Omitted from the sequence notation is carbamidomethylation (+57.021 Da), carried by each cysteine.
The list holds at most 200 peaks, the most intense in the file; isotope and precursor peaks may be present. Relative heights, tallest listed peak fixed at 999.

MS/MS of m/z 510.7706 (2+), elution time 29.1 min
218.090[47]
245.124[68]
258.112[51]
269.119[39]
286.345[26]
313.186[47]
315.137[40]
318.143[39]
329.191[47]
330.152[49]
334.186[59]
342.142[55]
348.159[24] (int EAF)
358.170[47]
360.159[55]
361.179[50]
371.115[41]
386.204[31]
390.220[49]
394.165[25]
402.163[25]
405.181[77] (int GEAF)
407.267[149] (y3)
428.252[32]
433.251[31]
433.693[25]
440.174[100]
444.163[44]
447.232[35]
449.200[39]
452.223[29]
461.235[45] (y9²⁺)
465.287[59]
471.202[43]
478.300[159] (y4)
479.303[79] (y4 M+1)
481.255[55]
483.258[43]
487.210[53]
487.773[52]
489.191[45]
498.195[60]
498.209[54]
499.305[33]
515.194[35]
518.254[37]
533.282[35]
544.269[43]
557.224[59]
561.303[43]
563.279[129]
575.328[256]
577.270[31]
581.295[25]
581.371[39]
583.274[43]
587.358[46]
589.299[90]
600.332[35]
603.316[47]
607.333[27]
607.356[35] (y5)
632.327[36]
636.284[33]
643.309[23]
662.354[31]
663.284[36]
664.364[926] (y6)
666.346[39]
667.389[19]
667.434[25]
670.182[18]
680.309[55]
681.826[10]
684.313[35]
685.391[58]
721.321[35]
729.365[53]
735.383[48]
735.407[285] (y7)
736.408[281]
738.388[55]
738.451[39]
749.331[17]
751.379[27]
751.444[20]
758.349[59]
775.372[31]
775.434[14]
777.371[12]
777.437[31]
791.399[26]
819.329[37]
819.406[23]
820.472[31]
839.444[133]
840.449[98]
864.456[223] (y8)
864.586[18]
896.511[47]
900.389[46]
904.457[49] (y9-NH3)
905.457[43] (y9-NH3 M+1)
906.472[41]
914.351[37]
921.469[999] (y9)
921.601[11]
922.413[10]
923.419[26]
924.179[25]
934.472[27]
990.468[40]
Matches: {"VGEAGEAFLK": "99%"}
Precursor mass error: -2.1 ppm; Matched intensity: 40%; Protein: Proton/sodium-glutamate symport protein (CCNA_01161, A0A0H3C8S5); Residues: 190-199; Order taken from the database: F8-K10

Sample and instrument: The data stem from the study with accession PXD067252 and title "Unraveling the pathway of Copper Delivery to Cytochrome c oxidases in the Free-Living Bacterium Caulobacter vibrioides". The sample derives from Caulobacter vibrioides NA1000. Sample details: strain: NA1000; material: whole cells. Cleavage enzyme: trypsin. Tandem mass spectra were obtained on timsTOF Pro.